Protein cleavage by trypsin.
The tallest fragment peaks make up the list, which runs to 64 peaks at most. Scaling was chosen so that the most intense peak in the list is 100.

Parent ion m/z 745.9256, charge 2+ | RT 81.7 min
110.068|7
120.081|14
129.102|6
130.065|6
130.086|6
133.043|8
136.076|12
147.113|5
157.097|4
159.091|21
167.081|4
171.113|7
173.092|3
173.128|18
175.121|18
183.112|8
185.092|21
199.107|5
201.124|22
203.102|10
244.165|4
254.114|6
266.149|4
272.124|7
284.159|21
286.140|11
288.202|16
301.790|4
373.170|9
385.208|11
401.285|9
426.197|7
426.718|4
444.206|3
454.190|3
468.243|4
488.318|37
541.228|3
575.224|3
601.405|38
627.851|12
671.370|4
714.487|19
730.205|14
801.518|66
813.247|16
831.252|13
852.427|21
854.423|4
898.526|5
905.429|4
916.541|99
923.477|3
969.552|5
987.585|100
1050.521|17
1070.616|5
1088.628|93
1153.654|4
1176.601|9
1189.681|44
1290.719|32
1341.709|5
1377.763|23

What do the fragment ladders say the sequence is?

The precursor m/z of 745.9256 at charge 2+ translates to a neutral mass of 1489.837 Da.

y series (read from the C-terminus; start 19.018, water plus a proton):
y1 175.121: +156.103 = R
y2 288.202: +113.081 = L/I
y3 401.285: +113.083 = L/I
y4 488.318: +87.033 = S
y5 601.405: +113.087 = L/I
y6 714.487: +113.082 = L/I
y7 801.518: +87.031 = S
y8 916.541: +115.023 = D
y9 987.585: +71.044 = A
y10 1088.628: +101.043 = T
y11 1189.681: +101.053 = T
y12 1290.719: +101.038 = T
y13 1377.763: +87.044 = S
From the final y ion to the full peptide (MH+): 113.08 = L/I

The matched peptide is ISTTTADSLLSLIR, calculated mass 1489.835 Da. Caveat: nothing in these steps tells L from I.

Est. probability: 0.99
Fragment annotation: 173.09 -> int TA; 173.13 -> a2; 175.12 -> y1; 183.11 -> b2-H2O; 185.09 -> int TT-H2O; 201.12 -> b2; 203.10 -> int TT; 284.16 -> b3-H2O; 288.20 -> y2; 385.21 -> b4-H2O; 401.29 -> y3; 488.32 -> y4; 601.41 -> y5; 714.49 -> y6; 801.52 -> y7; 898.53 -> y8-H2O; 916.54 -> y8; 987.59 -> y9; 1070.62 -> y10-H2O; 1088.63 -> y10; 1189.68 -> y11; 1290.72 -> y12; 1377.76 -> y13